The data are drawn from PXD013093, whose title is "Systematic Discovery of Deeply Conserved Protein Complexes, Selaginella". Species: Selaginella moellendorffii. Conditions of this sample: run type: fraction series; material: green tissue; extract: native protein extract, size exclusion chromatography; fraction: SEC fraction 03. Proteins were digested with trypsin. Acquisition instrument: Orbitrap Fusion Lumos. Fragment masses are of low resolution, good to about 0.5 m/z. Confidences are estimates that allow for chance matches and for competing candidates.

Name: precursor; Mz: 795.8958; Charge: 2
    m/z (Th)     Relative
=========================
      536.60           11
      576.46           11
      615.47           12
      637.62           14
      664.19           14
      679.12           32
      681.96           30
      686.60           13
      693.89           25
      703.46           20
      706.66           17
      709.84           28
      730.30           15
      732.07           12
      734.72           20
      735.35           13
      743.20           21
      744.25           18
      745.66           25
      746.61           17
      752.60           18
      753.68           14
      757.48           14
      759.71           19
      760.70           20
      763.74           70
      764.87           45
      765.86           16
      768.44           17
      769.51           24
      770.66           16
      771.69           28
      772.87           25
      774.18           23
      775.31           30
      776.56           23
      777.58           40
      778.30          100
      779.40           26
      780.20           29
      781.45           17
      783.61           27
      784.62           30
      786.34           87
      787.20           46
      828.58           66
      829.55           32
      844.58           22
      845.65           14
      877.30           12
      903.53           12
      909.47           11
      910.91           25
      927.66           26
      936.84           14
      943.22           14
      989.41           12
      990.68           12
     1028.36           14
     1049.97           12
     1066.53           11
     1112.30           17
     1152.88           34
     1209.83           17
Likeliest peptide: SM[+15.9949]FGPQVPDEVLQK (0.99)
Mass error: +0.7 ppm | Bond coverage: 5 of 13 | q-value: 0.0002 | Observed mass: 1589.777 Da
Peak labels:
- y12++, 679.12
- b7, 763.74
- b7 isotope, 764.87
- y7, 828.58
- y7 isotope, 829.55
- y8, 927.66
- y10, 1152.88
- y11, 1209.83